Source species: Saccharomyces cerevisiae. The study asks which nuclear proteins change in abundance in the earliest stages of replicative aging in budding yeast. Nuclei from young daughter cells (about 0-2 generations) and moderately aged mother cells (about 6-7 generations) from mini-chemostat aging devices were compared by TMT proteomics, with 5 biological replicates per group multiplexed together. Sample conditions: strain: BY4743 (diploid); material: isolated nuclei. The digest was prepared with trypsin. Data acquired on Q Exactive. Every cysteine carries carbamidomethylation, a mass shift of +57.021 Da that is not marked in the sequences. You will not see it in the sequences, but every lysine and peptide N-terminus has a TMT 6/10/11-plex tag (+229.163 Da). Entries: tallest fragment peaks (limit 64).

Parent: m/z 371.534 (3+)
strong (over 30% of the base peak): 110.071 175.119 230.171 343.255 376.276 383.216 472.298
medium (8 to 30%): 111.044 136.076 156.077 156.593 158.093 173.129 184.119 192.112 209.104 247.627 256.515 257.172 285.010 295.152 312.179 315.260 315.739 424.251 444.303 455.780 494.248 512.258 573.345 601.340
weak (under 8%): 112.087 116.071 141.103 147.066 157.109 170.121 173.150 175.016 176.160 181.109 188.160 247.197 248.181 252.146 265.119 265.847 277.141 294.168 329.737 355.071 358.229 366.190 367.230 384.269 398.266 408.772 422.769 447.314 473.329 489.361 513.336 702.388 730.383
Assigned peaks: y_1 = 175.119 | y_2 = 312.179 | y_2^2+ = 156.593 | y_3 = 383.216 | y_3^2+ = 192.112 | y_4 = 512.258 | b_1 = 343.255 | b_2 = 472.298 | b_3 = 601.340 | b_4 = 730.383 | y_1-18 = 157.109 | y_1-17 = 158.093 | y_2-18 = 294.168 | y_2-17 = 295.152 | y_3-17 = 366.190 | y_4-18 = 494.248 | y_4-18^2+ = 247.627 | a_1 = 315.260 | a_2 = 444.303 | a_3 = 573.345 | a_4 = 702.388 | internal-AH-28 = 181.109 | internal-AH = 209.104 | Imm-H = 110.071 | Imm-R-17 = 112.087 | cleaved tag = 230.171
Top candidate: LEEEAHR (confidence 99%)
Molecular formula: C44[13C]4H78N13[15N]O16 | Calculated monoisotopic mass: 1111.5825 Da | Intensity explained: 66% | Bond coverage: 6 of 6